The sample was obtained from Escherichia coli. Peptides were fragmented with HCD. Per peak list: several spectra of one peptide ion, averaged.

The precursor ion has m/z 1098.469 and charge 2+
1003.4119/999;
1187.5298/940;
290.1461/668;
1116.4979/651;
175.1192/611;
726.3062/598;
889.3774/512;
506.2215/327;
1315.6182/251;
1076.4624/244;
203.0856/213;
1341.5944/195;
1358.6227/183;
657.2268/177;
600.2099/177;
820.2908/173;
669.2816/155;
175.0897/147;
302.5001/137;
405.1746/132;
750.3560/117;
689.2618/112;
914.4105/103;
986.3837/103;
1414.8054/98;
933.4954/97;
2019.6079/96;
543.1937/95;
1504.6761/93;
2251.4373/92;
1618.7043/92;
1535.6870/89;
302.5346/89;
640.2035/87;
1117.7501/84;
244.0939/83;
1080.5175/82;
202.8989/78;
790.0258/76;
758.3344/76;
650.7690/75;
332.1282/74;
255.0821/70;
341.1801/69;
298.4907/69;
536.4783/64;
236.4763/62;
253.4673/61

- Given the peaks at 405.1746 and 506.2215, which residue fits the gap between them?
  The interval measures 101.0469 and matches threonine (T), residue mass 101.0477.

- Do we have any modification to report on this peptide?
  Yes, it carries carboxylation on E3.

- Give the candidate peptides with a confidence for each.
  MAE(co2)NNGGYKAINYGYTDDR
Confidence: very high

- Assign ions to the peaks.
  175.1192 [y1], 290.1461 [y2], 405.1746 [y3], 506.2215 [y4], 669.2816 [y5], 726.3062 [y6], 889.3774 [y7], 1003.4119 [y8], 1116.4979 [y9], 1187.5298 [y10], 1315.6182 [y11], 203.0856 [b2], 986.3837 [y8-NH3], 175.0897 [a2]